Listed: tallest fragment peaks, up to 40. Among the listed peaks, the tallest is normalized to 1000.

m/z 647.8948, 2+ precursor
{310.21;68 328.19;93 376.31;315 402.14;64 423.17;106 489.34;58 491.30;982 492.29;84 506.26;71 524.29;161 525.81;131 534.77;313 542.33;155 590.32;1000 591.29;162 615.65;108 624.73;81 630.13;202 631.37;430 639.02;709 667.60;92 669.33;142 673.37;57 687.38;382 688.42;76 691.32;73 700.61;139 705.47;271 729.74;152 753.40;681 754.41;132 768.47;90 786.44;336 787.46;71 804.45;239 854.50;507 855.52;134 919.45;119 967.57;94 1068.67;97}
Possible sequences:
1) ILTLTYVDK[TMT6plex]	very high, 99%
Modifications: a TMT 6/10/11-plex tag on K9 | Elemental formula: C58[13C]4H104N11[15N]O17 | Cleavages seen: 7 of 8 | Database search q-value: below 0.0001 | Organism: Homo sapiens
Peak labels:
590.32,y3+
491.30,y2+
639.02,precursor-H2O++
753.40,y4+
854.50,y5+
687.38,b6-H2O+
786.44,b7-H2O+
376.31,y1+
534.77,y7++
705.47,b6+
804.45,b7+
591.29,y3+ iso1
524.29,b5-H2O+
542.33,b5+
855.52,y5+ iso1
754.41,y4+ iso1
525.81,y7-H2O++
919.45,b8+
1068.67,y7+
967.57,y6+
328.19,b3+
492.29,y2+ iso1
310.21,b3-H2O+

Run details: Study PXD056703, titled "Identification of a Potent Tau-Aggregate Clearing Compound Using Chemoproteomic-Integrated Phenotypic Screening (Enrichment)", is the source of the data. The sample under study is from Homo sapiens. Conditions of this sample: strain: SH-SY5Y; material: cell lysate; extract: streptavidin enrichment of probe-labelled proteins. The peptides result from digestion with trypsin. Spectra were acquired by CID fragmentation; the instrument was Orbitrap Fusion Lumos. Fragment tolerance: 0.5 m/z.